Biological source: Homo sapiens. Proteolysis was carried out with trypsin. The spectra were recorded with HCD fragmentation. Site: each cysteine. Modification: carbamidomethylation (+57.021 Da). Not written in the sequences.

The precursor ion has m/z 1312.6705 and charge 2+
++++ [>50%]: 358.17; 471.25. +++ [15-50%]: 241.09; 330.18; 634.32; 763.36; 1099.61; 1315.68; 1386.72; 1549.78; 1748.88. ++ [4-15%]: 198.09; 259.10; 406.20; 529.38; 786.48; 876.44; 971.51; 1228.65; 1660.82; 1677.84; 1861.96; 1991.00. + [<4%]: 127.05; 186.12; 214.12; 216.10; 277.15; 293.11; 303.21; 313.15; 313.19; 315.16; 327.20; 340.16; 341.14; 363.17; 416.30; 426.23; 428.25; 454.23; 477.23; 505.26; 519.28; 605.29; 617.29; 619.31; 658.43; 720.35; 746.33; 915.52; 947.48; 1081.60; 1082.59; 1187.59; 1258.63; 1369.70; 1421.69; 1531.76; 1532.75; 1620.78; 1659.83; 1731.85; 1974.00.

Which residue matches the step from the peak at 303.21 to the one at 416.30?
Observed 113.09, residue mass 113.08, matched to leucine or isoleucine (L/I).

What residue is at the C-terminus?
It is lysine (K).

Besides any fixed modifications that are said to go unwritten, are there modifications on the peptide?
Yes (carbamylation on the N-terminus).

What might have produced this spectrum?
{"[Carbamyl]-TNVLYELAQYASEPSEQELLRK": "99%"}

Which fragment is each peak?
NV-CO internal 186.12; NV internal 214.12; b2-H2O 241.09; b2 259.10; LY internal 277.15; YE internal 293.11; y2 303.21; LAQ internal 313.19; NVL internal 327.20; a3 330.18; b3-H2O 340.16; b3-NH3 341.14; b3 358.17; AQY internal 363.17; LYE internal 406.20; y3 416.30; b4-NH3 454.23; b4 471.25; YELA internal 477.23; VLYE internal 505.26; LYEL internal 519.28; y4 529.38; b5-NH3 617.29; b5 634.32; y5 658.43; b6-NH3 746.33; b6 763.36; y6 786.48; b7 876.44; y7 915.52; b8 947.48; y9-H2O 1081.60; y9-NH3 1082.59; y9 1099.61; y10 1228.65; y11 1315.68; y12-NH3 1369.70; y12 1386.72; y13-H2O 1531.76; y13-NH3 1532.75; y13 1549.78; y14-H2O 1659.83; y14-NH3 1660.82; y14 1677.84; y15-NH3 1731.85; y15 1748.88; y16 1861.96; y17 1991.00

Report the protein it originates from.
NADPH--cytochrome P450 reductase (POR, P16435), residues 383 to 404.

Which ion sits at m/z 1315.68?
The peak at m/z 1315.68 is y11: the last 11 residues (SEPSEQELLRK), charge 1+.